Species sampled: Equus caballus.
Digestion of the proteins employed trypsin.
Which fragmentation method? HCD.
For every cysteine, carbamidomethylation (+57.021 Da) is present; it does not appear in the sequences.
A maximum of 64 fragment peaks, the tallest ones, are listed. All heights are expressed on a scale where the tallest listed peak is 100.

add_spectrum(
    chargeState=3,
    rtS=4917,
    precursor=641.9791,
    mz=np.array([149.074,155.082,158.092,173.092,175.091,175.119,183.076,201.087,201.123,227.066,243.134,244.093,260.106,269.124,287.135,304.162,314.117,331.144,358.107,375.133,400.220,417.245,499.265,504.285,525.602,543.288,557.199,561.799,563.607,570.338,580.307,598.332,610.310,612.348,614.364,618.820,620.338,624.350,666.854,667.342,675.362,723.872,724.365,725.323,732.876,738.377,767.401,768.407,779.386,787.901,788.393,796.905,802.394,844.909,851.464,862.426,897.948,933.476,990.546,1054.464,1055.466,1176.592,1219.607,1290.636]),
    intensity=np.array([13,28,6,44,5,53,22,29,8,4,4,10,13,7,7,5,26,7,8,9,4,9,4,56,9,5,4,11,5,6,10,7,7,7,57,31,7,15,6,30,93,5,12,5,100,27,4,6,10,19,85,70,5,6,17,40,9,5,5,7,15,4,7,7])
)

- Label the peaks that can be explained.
  158.092 y1-NH3+, 173.092 a2+, 175.119 y1+, 183.076 b2-H2O+, 201.087 b2+, 243.134 int. LE, 244.093 int. QD, 260.106 int. MQ, 287.135 y2-NH3+, 304.162 y2+, 314.117 b3-H2O+, 331.144 int. AMQ, 375.133 int. MQD, 400.220 y3-NH3+, 417.245 y3+, 499.265 int. LNDR, 504.285 y8++, 557.199 b5-H2O+, 561.799 y9++, 580.307 y4+, 610.310 y10-NH3++, 618.820 y10++, 666.854 y11-NH3++, 667.342 y5+, 675.362 y11++, 723.872 y12-H2O++, 724.365 y12-NH3++, 732.876 y12++, 738.377 y6+, 787.901 y13-H2O++, 788.393 y13-NH3++, 796.905 y13++, 851.464 y7+, 862.426 y14++, 897.948 y15++, 990.546 y8-NH3+, 1055.466 b9-H2O+, 1219.607 y10-NH3+

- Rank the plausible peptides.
  EAMQDLNDRLASYLER
Estimated probability: 99%
Competing matches: -